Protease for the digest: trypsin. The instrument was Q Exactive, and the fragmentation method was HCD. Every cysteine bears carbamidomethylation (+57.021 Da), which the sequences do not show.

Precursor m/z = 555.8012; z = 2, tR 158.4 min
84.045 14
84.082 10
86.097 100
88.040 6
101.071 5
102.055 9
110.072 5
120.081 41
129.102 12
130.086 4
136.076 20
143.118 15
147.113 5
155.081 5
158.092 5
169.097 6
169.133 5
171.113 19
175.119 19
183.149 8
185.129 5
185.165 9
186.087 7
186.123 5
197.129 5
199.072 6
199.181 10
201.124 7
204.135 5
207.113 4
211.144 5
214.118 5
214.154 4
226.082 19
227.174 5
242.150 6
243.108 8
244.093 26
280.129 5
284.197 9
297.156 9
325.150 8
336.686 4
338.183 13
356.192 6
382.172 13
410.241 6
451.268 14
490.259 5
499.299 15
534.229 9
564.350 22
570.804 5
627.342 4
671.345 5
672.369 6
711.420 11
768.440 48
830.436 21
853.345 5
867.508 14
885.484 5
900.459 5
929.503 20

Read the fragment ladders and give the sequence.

Neutral mass 1109.588 Da (precursor m/z 555.8012, 2+).

y series | from C-terminus | start H2O + H+ (19.018):
y1 175.119: +156.101 = R
y2 338.183: +163.064 = Y
y3 451.268: +113.085 = L/I
y4 564.350: +113.082 = L/I
y5 711.420: +147.070 = F
y6 768.440: +57.020 = G
y7 867.508: +99.068 = V
Subtract the last y ion from the whole peptide (MH+): 243.09 = maybe D + Q, or E + N, or G + W; order not shown

Combined: {243.09}VGFLLYR. These steps give only the mass of each gap. I and L are not distinguished.

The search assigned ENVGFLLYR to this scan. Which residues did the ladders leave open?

Gap 243.09 -> EN (243.086)
The peptide's calculated mass is 1109.587 Da.

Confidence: secure
Peak annotations:
84.045 → imm E-H2O
86.097 → imm L/I
102.055 → a(1)
120.081 → imm F
136.076 → imm Y
158.092 → y(1)-NH3
175.119 → y(1)
186.123 → int(NV-CO)
199.181 → int(LL-CO)
214.118 → int(NV)
226.082 → b(2)-H2O
227.174 → int(LL)
244.093 → b(2)
325.150 → b(3)-H2O
338.183 → y(2)
382.172 → b(4)-H2O
451.268 → y(3)
564.350 → y(4)
711.420 → y(5)
768.440 → y(6)
867.508 → y(7)